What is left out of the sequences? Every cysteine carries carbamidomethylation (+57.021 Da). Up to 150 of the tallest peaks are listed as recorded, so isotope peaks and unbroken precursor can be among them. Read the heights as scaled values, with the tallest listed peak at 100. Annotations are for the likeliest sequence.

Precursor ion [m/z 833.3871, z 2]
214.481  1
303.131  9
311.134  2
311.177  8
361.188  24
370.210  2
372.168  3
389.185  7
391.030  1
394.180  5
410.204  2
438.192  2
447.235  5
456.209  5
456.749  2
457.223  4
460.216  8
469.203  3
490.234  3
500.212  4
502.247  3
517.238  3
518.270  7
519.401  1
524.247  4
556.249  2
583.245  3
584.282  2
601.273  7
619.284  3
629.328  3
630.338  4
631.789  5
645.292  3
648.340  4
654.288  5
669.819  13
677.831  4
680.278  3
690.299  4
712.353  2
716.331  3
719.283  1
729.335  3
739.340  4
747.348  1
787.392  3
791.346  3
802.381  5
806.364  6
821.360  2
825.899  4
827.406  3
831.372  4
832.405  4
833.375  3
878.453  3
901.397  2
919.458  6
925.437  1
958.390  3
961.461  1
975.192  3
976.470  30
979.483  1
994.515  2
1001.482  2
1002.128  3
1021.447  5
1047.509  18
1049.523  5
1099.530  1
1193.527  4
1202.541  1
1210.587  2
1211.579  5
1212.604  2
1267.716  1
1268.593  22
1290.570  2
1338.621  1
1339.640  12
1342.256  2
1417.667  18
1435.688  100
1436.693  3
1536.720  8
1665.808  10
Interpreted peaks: 447.235 y3 +HYK, 518.270 y4 +A, 806.364 y6 +CQ, 919.458 y7 +L, 976.470 y8 +G, 1047.509 y9 +A, 524.247 y9(2+), 1210.587 y10 +Y, 1338.621 y12 +AG, 669.819 y12(2+), 1435.688 y13 +P, 1536.720 y14 +T, 456.209 b5, 619.284 b6 +Y, 690.299 b7 +A, 747.348 b8 +G, 1193.527 y10-NH3, 438.192 b5-H2O, 601.273 b6-H2O, 729.335 b8-H2O, 1202.541 b12-NH3, 372.168 AHY internal, 389.185 PAGY internal, 517.238 PAGYAG internal, 1436.693 y13 M+1
Candidate: ETPAGYAGLCQAHYK
Chance of being right: 0.99
Lower-ranked matches: none found
PTMs: only the fixed ones | Molecular formula: C73H108N20O23S | Calculated monoisotopic mass: 1664.7617 Da | Intensity explained: 48% | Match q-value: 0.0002 | Measured neutral mass: 1664.760 Da

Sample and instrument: The biological material was derived from Homo sapiens. The enzyme used for digestion was trypsin. Instrument for these spectra: timsTOF Pro. The peak lists were processed by MaxQuant, which moves fragments of known charge to their 1+ m/z.